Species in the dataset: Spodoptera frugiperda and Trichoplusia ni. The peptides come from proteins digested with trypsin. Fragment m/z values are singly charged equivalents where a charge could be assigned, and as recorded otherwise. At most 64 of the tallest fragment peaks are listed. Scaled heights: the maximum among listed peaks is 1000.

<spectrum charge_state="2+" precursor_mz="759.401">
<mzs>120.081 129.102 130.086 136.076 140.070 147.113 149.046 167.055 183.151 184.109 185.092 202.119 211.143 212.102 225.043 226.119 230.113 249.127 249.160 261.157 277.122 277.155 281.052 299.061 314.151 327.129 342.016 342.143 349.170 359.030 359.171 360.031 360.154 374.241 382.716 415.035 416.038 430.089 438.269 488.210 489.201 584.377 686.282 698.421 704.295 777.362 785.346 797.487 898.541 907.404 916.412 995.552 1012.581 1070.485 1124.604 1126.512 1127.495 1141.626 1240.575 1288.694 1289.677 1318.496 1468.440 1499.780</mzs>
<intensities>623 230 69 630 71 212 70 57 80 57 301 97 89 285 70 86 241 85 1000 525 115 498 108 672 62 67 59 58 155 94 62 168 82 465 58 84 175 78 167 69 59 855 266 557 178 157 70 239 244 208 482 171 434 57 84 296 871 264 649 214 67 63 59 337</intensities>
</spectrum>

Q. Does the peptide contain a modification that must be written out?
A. No, there is none to report.

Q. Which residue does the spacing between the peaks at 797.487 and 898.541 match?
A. Peak-to-peak difference 101.054; matches threonine (T), residue mass 101.048.

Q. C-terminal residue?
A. Lysine, symbol K.

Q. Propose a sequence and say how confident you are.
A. QTFENTVNPILNK (very high, 99%)

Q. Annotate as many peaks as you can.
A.
y1: 147.113
y2: 261.157
y3: 374.241
y5: 584.377
y6: 698.421
y7: 797.487
y8: 898.541
y9: 1012.581
y10: 1141.626
y11: 1288.694
b2: 230.113
y1-H2O: 129.102
y1-NH3: 130.086
y9-NH3: 995.552
y10-NH3: 1124.604
b2-H2O: 212.102
b3-H2O: 359.171
b3-NH3: 360.154
b4-H2O: 488.210
b4-NH3: 489.201
b6-NH3: 704.295
b8-H2O: 916.412
a2: 202.119
int. PI-CO: 183.151
int. PI: 211.143
int. NPIL: 438.269
F immonium: 120.081

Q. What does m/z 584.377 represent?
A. m/z: 584.377 | Ion: y5 | Description: the last 5 residues (PILNK), charge 1+